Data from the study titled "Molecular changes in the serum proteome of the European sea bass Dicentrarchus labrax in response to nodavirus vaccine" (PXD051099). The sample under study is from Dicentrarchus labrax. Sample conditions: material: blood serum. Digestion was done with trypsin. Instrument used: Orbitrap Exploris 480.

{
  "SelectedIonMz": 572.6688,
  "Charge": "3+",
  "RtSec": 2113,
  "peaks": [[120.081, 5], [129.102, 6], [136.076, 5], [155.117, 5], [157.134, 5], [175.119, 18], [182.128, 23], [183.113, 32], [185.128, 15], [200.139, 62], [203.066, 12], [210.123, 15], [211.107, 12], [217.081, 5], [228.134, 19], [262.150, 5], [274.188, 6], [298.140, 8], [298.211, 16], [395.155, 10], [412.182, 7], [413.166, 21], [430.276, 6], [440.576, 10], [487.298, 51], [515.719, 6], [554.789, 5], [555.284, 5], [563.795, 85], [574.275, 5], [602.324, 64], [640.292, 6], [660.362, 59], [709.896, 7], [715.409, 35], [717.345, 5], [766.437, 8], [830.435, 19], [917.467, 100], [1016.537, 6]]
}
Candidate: LALVPAHAVVTRPESR (confidence 0.90)
Modified residues: none; Chemical formula: C76H130N24O21; Calculated monoisotopic mass: 1714.9842 Da; Share of listed intensity explained: 17%; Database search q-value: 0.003; Cleavage: one end was not made by the enzyme; Order not shown by the fragments: L1-A2, P5-E14
Matched peaks: {"y1": 175.119, "y2": 262.150, "y12^2+": 660.362, "y13^2+": 709.896, "y14^2+": 766.437, "b2": 185.128, "b3": 298.211, "a2": 157.134}